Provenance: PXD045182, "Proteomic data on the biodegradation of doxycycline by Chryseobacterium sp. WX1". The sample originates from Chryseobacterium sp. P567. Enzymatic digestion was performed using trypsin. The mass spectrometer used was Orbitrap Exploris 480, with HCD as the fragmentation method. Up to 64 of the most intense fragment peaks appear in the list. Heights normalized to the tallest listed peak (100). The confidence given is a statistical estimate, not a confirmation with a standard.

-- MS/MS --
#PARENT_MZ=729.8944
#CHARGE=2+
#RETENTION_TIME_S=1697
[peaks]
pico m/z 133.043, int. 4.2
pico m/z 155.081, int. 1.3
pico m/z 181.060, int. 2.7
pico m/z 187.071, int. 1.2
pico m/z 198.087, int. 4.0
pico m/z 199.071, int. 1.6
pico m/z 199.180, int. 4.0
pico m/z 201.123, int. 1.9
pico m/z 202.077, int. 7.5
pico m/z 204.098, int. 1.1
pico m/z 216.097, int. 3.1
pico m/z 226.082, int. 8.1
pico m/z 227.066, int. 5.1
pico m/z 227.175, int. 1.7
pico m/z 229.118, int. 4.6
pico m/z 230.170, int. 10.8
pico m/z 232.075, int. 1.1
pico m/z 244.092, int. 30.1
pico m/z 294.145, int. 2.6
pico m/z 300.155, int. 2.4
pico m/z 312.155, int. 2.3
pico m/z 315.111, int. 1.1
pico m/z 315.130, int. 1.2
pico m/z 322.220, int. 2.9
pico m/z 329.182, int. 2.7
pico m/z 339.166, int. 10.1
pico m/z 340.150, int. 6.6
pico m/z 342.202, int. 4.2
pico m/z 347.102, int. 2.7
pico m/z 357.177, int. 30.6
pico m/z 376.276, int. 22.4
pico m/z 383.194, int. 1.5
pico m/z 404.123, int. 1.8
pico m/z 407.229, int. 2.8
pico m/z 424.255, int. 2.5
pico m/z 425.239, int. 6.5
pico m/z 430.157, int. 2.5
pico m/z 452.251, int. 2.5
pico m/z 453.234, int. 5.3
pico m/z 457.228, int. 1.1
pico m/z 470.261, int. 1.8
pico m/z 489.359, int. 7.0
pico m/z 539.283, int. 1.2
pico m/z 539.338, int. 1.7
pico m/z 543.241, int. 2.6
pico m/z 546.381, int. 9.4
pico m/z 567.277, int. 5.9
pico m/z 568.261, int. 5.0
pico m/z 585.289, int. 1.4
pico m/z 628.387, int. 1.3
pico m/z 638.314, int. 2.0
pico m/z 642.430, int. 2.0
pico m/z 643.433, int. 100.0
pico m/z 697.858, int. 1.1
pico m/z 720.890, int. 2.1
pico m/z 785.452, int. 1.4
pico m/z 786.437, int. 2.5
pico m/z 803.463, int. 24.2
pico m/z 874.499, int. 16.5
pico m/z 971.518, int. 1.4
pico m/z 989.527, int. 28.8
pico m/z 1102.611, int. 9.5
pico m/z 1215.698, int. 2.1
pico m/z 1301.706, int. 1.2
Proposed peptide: QDLIDAC(+57.02)PGLK(+229.16) (prob. 0.99)
Mods: carbamidomethylation on C7 and a TMT 6/10/11-plex tag on K11
Theoretical neutral mass: 1457.7751 Da
Matched intensity: 87%
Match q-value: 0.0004
Measured neutral mass: 1457.774 Da
Order not fixed by the main ion series: Q1-D2
Explained peaks:
mz,ion
376.276,y1
489.359,y2
546.381,y3
643.433,y4
803.463,y5
874.499,y6
989.527,y7
1102.611,y8
1215.698,y9
244.092,b2
357.177,b3
470.261,b4
585.289,b5
786.437,y5-NH3
971.518,y7-H2O
226.082,b2-H2O
227.066,b2-NH3
339.166,b3-H2O
340.150,b3-NH3
452.251,b4-H2O
453.234,b4-NH3
567.277,b5-H2O
568.261,b5-NH3
638.314,b6-H2O
216.097,a2
329.182,a3
720.890,parent-H2O^2
155.081,internal-PG
187.071,internal-DA
199.180,internal-LI-CO
201.123,internal-DL-CO
227.175,internal-LI
229.118,internal-DL
232.075,internal-AC(+57.02)
300.155,internal-IDA
315.111,internal-C(+57.02)PG
342.202,internal-DLI
347.102,internal-DAC(+57.02)
457.228,internal-DLID
133.043,Imm-C(cam)
230.170,tag ion